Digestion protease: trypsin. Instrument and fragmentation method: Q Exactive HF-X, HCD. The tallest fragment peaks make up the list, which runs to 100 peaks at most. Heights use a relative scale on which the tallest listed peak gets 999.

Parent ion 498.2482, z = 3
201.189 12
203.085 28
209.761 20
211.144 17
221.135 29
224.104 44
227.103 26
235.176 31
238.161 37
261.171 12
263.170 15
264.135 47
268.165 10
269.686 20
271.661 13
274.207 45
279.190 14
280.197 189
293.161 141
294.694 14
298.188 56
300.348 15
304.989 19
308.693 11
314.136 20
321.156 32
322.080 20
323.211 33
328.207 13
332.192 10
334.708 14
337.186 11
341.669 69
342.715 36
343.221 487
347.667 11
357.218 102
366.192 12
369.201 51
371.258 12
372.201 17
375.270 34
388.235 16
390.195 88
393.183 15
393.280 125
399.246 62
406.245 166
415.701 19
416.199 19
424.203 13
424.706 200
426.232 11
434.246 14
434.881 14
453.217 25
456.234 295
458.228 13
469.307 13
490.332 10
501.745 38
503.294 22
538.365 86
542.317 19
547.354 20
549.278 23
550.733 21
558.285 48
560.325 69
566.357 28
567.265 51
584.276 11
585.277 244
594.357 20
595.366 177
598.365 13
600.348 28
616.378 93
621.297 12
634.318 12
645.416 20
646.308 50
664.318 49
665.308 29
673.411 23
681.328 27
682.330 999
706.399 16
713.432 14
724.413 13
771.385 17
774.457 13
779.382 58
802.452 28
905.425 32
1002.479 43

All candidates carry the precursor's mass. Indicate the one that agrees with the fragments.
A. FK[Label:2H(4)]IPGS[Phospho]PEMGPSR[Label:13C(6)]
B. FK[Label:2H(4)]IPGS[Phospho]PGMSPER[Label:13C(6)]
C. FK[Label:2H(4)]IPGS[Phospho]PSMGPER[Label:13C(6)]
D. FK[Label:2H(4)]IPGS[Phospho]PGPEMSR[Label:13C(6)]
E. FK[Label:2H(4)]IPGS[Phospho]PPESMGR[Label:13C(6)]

(E)
Matches among the b and y ions: 9 for A, 9 for B, 9 for C, 9 for D and 13 for E.

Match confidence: 0.99
What each peak is:
211.144 → int IP
221.135 → y(2)-NH3
227.103 → int PE
238.161 → y(2)
263.170 → b(2)-NH3
268.165 → int IPG
280.197 → b(2)
308.693 → b(6)-H3PO4++
314.136 → int PES
322.080 → int PGS[Phospho]
341.669 → y(6)++
357.218 → b(7)-H3PO4++
369.201 → y(3)
375.270 → b(3)-H2O
390.195 → y(7)++
393.280 → b(3)
424.706 → y(8)-H3PO4++
453.217 → y(9)-H3PO4++
456.234 → y(4)
490.332 → b(4)
501.745 → y(10)-H3PO4++
547.354 → b(5)
550.733 → y(10)++
558.285 → y(11)-H3PO4++
567.265 → y(5)-H2O
585.277 → y(5)
616.378 → b(6)-H3PO4
664.318 → y(6)-H2O
665.308 → y(6)-NH3
682.330 → y(6)
713.432 → b(7)-H3PO4
779.382 → y(7)
905.425 → y(9)-H3PO4
1002.479 → y(10)-H3PO4